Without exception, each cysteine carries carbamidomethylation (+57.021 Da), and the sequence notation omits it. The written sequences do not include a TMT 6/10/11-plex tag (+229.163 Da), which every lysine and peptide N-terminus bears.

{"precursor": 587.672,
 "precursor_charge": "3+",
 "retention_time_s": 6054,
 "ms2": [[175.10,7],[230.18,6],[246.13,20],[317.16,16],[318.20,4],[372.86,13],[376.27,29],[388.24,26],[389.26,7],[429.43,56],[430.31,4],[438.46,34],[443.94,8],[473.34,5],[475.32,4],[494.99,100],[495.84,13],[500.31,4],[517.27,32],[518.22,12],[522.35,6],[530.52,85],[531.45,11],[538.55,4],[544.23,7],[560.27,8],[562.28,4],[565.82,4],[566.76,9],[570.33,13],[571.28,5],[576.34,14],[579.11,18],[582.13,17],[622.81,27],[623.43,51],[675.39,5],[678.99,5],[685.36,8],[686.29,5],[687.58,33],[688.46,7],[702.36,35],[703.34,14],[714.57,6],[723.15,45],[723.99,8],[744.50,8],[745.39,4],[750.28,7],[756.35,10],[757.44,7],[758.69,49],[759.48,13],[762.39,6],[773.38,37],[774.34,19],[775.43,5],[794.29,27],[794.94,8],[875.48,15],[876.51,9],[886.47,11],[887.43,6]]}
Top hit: GGFALSLLANAEAAAR 99%
Calculated mass: 1759.9784 Da | Share of listed intensity explained: 67% | Bond coverage: 11 of 15 | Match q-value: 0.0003 | Source protein: Junctophilin-2 (JPH2, Q9BR39) | Precursor neutral mass: 1759.994 Da | Order not shown by the fragments: G1-A4, N10-A11
Annotated peaks: y1 175.10, y2 246.13, y3 317.16, y4 388.24, y4 M+1 389.26, b7 2+ 438.46, y9 2+ 443.94, b3-H2O 473.34, b8 2+ 494.99, y5 517.27, y5 M+1 518.22, b9 2+ 530.52, b4 562.28, y6-H2O 570.33, b11 2+ 622.81, b5 675.39, y7-NH3 685.36, b12 2+ 687.58, y7 702.36, y7 M+1 703.34, b13 2+ 723.15, b6-H2O 744.50, b6-H2O M+1 745.39, y8-NH3 756.35, b14 2+ 758.69, b6 762.39, y8 773.38, y8 M+1 774.34, b15 2+ 794.29, b7 875.48, b7 M+1 876.51, y9 886.47, y9 M+1 887.43

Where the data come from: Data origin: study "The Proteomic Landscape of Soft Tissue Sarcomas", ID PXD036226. Biological source: Homo sapiens. Digestion protease: trypsin. Spectra were recorded on Orbitrap Fusion Lumos using CID fragmentation. Fragment tolerance: 0.5 m/z.